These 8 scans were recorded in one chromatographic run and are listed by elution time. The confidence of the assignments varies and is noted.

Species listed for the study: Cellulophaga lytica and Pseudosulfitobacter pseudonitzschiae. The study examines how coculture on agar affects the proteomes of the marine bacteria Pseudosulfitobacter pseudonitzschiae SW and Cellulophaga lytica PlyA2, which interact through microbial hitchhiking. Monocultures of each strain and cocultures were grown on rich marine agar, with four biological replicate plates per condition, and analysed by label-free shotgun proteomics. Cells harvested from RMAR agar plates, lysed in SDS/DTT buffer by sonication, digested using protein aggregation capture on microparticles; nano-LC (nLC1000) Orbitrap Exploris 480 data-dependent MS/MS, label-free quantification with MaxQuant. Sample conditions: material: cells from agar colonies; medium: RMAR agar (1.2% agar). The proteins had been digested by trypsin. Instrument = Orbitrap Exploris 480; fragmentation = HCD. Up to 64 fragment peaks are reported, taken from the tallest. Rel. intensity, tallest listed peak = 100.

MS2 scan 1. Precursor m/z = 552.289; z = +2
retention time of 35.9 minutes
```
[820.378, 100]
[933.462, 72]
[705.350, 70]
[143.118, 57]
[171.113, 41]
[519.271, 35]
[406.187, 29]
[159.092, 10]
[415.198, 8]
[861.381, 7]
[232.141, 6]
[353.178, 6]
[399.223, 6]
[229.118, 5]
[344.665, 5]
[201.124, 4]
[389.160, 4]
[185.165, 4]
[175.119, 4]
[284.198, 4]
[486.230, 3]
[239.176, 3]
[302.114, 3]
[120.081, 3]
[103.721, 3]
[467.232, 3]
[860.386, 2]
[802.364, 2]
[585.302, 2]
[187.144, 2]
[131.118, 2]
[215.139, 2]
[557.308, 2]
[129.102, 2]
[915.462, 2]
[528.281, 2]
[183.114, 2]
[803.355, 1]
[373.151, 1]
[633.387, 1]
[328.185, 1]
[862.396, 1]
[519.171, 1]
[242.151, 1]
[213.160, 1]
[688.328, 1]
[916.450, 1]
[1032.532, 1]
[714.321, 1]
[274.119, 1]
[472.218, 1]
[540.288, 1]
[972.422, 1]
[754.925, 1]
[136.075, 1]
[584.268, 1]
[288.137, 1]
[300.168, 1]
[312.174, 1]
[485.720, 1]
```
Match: AVIDWLC[+71.0371]GR, very likely
Protein: Xaa-Pro dipeptidyl-peptidase (Celly_2678, F0RAD2)
Taxon: Cellulophaga lytica
What each peak is:
* 143.118 = a2
* 159.092 = W immonium
* 171.113 = b2
* 175.119 = y1
* 185.165 = int(VI-CO)
* 201.124 = int(ID-CO)
* 213.160 = int(VI)
* 229.118 = int(ID)
* 232.141 = y2
* 274.119 = int(DW-CO)
* 284.198 = b3
* 288.137 = int(LC[+71.0371])
* 302.114 = int(DW)
* 328.185 = int(VID)
* 344.665 = y5-NH3++
* 353.178 = y5++
* 389.160 = y3-NH3
* 399.223 = b4
* 406.187 = y3
* 415.198 = int(IDW)
* 467.232 = y7++
* 519.271 = y4
* 528.281 = int(IDWL)
* 557.308 = a5
* 585.302 = b5
* 688.328 = y5-NH3
* 705.350 = y5
* 802.364 = y6-H2O
* 803.355 = y6-NH3
* 820.378 = y6
* 933.462 = y7
* 1032.532 = y8

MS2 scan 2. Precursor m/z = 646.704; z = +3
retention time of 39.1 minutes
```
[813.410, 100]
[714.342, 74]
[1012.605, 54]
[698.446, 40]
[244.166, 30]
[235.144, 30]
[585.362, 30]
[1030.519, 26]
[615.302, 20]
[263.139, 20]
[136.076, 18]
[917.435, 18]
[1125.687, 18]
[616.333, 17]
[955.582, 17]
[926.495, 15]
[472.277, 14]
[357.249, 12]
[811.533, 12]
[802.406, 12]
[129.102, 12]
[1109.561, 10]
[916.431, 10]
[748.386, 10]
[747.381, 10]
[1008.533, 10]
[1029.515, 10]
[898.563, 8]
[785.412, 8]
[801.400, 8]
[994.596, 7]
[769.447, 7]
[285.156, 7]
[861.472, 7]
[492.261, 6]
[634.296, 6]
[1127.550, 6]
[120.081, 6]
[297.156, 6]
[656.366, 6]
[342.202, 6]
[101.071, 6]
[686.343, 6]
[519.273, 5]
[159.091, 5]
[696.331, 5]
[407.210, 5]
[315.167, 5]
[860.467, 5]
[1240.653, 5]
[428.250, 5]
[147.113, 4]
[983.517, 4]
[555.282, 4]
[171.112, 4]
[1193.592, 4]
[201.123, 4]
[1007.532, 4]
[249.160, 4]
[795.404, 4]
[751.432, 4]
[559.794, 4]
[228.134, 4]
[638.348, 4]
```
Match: KGGQEDVVLGGSLILDLPK, near certain
Intensity explained: 63%
Protein: Putative membrane protein (Celly_1321, F0RHA7)
Taxon: Cellulophaga lytica
What each peak is:
* 101.071 = Q immonium
* 129.102 = y1-H2O
* 147.113 = y1
* 171.112 = int(LG)
* 201.123 = int(SL)
* 228.134 = int(LGG)
* 244.166 = y2
* 315.167 = int(LGGS)
* 342.202 = int(ILD)
* 357.249 = y3
* 407.210 = b8++
* 472.277 = y4
* 492.261 = b10++
* 555.282 = b12-H2O++
* 585.362 = y5
* 686.343 = a7
* 696.331 = b7-H2O
* 698.446 = y6
* 714.342 = b7
* 785.412 = a8
* 795.404 = b8-H2O
* 811.533 = y7
* 813.410 = b8
* 898.563 = y8
* 926.495 = b9
* 955.582 = y9
* 983.517 = b10
* 994.596 = y10-H2O
* 1012.605 = y10
* 1109.561 = b12-H2O
* 1125.687 = y11
* 1240.653 = b13

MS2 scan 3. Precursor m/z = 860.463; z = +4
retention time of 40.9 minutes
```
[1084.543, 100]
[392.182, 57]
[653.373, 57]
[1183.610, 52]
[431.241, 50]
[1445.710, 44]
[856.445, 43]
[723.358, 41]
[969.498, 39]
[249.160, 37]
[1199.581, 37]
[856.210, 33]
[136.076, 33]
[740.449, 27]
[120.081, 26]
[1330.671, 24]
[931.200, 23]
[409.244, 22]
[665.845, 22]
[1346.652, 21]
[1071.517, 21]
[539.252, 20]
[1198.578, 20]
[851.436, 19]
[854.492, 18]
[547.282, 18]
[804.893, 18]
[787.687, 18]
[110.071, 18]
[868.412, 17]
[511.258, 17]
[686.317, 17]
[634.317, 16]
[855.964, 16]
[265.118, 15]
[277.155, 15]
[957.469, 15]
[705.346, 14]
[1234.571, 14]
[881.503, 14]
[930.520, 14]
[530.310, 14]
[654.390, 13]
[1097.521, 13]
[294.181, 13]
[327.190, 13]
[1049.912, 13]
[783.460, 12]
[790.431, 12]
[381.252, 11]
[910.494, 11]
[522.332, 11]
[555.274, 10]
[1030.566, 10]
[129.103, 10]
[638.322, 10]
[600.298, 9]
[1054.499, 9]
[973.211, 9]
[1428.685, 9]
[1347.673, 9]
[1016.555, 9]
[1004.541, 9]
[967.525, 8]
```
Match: EYTQQFGVNKALLQSLDKEIVIMHPGPINR, toss-up
What each peak is:
* 110.071 = H immonium
* 120.081 = F immonium
* 136.076 = Y immonium
* 265.118 = a2
* 327.190 = y6++
* 653.373 = y6
* 790.431 = y7
* 855.964 = p-H2O++++
* 856.210 = p-NH3++++
* 881.503 = y24+++
* 930.520 = y25+++
* 973.211 = y26+++
* 1030.566 = y18++
Likely co-fragmented peptide: LYDFVDDNPLVHFK (2+), giving b2 277.155, y2 294.181, b3 392.182, y3 431.241, y4 530.310, b4 539.252, b5 638.322, y6 740.449, y7 854.492, y9 1084.543, y10 1183.610, y11 1330.671, b12 1428.685, y12 1445.710

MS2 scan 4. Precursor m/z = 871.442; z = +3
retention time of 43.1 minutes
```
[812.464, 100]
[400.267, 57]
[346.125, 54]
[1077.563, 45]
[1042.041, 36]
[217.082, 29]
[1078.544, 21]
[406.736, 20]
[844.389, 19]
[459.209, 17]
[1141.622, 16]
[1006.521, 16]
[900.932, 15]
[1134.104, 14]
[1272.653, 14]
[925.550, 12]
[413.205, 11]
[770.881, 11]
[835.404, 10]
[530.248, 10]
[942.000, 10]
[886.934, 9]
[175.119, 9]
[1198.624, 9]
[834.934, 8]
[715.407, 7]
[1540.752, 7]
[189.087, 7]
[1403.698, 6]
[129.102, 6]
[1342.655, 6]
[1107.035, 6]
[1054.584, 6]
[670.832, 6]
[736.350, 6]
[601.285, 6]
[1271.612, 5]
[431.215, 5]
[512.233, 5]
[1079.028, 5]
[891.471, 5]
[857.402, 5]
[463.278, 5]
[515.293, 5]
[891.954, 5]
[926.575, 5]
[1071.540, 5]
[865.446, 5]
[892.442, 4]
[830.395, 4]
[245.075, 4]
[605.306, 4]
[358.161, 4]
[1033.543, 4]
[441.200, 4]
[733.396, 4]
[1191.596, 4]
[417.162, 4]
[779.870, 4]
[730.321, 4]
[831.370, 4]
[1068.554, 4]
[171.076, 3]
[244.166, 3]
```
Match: TDELAAETIKHMMSELPSLDPKR, near certain
Intensity explained: 86%
Protein: Acetyl-CoA acetyltransferase (Celly_2544, F0RIL7)
Taxon: Cellulophaga lytica
What each peak is:
* 175.119 = y1
* 189.087 = a2
* 217.082 = b2
* 245.075 = int(DE)
* 346.125 = b3
* 358.161 = int(DEL)
* 400.267 = y3
* 406.736 = y7++
* 413.205 = int(PSLD)
* 431.215 = a4
* 441.200 = b4-H2O
* 459.209 = b4
* 463.278 = y8++
* 512.233 = b5-H2O
* 515.293 = y4
* 530.248 = b5
* 601.285 = b6
* 605.306 = b11++
* 670.832 = b12++
* 715.407 = y6
* 730.321 = b7
* 736.350 = b13++
* 770.881 = y13++
* 779.870 = b14++
* 812.464 = y7
* 831.370 = b8
* 834.934 = y14++
* 844.389 = b15++
* 865.446 = p-H2O+++
* 891.471 = y15++
* 900.932 = b16++
* 925.550 = y8
* 942.000 = y16++
* 1006.521 = y17++
* 1033.543 = y18-NH3++
* 1042.041 = y18++
* 1054.584 = y9
* 1068.554 = y19-H2O++
* 1077.563 = y19++
* 1107.035 = b20++
* 1134.104 = y20++
* 1141.622 = y10
* 1191.596 = b11-H2O
* 1198.624 = y21++
* 1272.653 = y11
* 1403.698 = y12
* 1540.752 = y13

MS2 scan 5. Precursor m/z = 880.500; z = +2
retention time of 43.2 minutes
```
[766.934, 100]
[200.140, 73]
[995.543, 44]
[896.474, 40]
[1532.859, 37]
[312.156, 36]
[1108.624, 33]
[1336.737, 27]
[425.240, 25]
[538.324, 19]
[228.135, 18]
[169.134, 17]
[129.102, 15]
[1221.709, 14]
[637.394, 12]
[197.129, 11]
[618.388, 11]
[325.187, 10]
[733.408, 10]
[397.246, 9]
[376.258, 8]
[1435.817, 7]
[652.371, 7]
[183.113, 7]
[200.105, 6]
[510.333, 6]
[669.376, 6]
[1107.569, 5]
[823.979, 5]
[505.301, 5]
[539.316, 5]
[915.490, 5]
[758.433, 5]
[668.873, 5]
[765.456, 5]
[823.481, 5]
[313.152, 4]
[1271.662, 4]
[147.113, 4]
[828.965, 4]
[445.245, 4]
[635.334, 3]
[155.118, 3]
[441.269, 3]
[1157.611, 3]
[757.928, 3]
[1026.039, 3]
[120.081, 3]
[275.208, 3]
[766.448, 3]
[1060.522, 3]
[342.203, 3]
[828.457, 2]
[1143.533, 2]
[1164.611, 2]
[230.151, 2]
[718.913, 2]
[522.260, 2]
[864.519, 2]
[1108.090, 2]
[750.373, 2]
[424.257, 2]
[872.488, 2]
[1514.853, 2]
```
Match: NLPVDLLVYDLETKK, near certain
Intensity explained: 87%
Protein: Dipeptidyl-peptidase IV (Celly_3275, F0RF75)
Taxon: Cellulophaga lytica
What each peak is:
* 129.102 = y1-H2O
* 147.113 = y1
* 169.134 = int(PV-CO)
* 197.129 = int(PV)
* 200.140 = a2
* 228.135 = b2
* 230.151 = int(TK)
* 275.208 = y2
* 312.156 = int(PVD)
* 325.187 = b3
* 342.203 = int(DLL)
* 376.258 = y3
* 424.257 = b4
* 425.240 = int(LPVD)
* 441.269 = int(VDLL)
* 505.301 = y4
* 522.260 = b5-NH3
* 538.324 = int(PVDLL)
* 618.388 = y5
* 635.334 = b6-NH3
* 637.394 = int(PVDLLV)
* 652.371 = b6
* 668.873 = y11++
* 669.376 = y11++ isotope
* 733.408 = y6
* 757.928 = y13-H2O++
* 758.433 = y13-H2O++ isotope
* 765.456 = b7
* 766.934 = y13++
* 823.481 = y14++
* 823.979 = y14++ isotope
* 864.519 = b8
* 896.474 = y7
* 995.543 = y8
* 1108.624 = y9
* 1221.709 = y10
* 1336.737 = y11
* 1435.817 = y12
* 1514.853 = y13-H2O
* 1532.859 = y13

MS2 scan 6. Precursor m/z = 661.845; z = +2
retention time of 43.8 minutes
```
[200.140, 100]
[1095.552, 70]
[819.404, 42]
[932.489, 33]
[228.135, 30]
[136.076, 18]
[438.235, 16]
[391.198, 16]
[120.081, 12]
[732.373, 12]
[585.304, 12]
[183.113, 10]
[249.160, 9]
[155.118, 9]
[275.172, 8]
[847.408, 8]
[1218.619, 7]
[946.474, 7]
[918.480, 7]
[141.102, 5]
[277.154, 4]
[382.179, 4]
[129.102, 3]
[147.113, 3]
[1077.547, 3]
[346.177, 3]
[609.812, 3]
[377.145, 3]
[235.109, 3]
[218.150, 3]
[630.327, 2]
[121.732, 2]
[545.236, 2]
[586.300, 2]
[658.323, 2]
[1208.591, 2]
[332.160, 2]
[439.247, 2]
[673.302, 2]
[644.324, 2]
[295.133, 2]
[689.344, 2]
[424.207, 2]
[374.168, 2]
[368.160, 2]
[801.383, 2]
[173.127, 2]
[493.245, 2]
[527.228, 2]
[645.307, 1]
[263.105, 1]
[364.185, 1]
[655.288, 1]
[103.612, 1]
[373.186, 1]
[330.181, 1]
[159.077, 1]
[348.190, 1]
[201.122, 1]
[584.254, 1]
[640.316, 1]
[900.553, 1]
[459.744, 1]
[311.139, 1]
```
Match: NIYLSFFYGAK, near certain
Intensity explained: 81%
Protein: Energy-dependent translational throttle protein EttA (ettA, F0RAF7)
Taxon: Cellulophaga lytica
What each peak is:
* 120.081 = F immonium
* 129.102 = y1-H2O
* 136.076 = Y immonium
* 147.113 = y1
* 200.140 = a2
* 201.122 = y2-NH3
* 218.150 = y2
* 228.135 = b2
* 235.109 = int(SF)
* 249.160 = int(IY-CO)
* 275.172 = y3
* 277.154 = int(IY)
* 311.139 = int(FY)
* 330.181 = int(LSF-H2O)
* 346.177 = int(YLS-H2O)
* 348.190 = int(LSF)
* 364.185 = int(YLS)
* 368.160 = int(FYG)
* 373.186 = b3-H2O
* 374.168 = b3-NH3
* 382.179 = int(SFF)
* 391.198 = b3
* 438.235 = y4
* 545.236 = int(SFFY)
* 585.304 = y5
* 732.373 = y6
* 819.404 = y7
* 932.489 = y8
* 1077.547 = y9-H2O
* 1095.552 = y9

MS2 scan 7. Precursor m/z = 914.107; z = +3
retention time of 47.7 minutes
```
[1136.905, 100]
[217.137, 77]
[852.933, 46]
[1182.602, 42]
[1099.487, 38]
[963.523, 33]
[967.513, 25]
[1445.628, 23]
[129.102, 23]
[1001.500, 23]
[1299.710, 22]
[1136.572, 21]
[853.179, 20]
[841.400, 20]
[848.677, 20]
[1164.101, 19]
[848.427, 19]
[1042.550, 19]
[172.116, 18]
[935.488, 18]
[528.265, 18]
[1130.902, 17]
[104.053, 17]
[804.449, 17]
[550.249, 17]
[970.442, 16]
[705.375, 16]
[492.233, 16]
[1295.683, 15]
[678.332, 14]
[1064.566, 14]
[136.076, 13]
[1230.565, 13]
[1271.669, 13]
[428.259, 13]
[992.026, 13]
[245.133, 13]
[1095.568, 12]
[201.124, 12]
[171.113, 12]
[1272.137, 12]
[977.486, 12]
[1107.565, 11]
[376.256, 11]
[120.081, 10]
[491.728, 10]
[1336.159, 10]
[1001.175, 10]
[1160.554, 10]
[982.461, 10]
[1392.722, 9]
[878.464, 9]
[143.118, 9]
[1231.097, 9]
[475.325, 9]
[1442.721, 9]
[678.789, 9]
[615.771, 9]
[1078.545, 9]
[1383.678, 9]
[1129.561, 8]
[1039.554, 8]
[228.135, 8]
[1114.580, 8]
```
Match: RYMNLYEEMGSAISQYVDDVKTK, near certain
Intensity explained: 31%
Protein: 3-methyl-2-oxobutanoate hydroxymethyltransferase (panB, F0RAC9)
Taxon: Cellulophaga lytica
What each peak is:
* 104.053 = M immonium
* 129.102 = y1-H2O
* 136.076 = Y immonium
* 376.256 = y3
* 475.325 = y4
* 550.249 = b8++
* 615.771 = b9++
* 678.332 = b5
* 678.789 = b11-H2O++
* 705.375 = y6
* 804.449 = y7
* 841.400 = b6
* 967.513 = y8
* 970.442 = b7
* 1078.545 = y9-NH3
* 1095.568 = y9
* 1099.487 = b8
* 1182.602 = y10
* 1295.683 = y11
* 1445.628 = b12

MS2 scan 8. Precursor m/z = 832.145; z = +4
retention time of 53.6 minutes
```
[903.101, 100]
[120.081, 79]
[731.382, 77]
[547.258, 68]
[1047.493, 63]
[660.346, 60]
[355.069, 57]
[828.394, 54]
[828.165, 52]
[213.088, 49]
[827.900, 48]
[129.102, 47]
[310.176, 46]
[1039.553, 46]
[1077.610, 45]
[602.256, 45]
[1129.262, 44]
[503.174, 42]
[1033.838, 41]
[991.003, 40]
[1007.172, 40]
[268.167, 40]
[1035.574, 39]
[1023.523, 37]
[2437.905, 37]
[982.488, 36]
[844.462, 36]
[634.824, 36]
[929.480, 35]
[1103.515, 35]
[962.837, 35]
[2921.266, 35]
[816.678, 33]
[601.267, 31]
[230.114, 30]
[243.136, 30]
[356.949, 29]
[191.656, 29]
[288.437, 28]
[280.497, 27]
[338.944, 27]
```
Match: QEDFVPEKFLENMESSFHDATIAISNNGR, very likely
Intensity explained: 35%
Protein: OmpA/MotB domain protein (Celly_3258, F0RF59)
Taxon: Cellulophaga lytica
What each peak is:
* 120.081 = F immonium
* 230.114 = a2
* 503.174 = b4-NH3
* 547.258 = y5
* 601.267 = b5-H2O
* 602.256 = b5-NH3
* 634.824 = y12++
* 660.346 = y6
* 731.382 = y7
* 844.462 = y8
* 903.101 = y24+++
* 1103.515 = y20++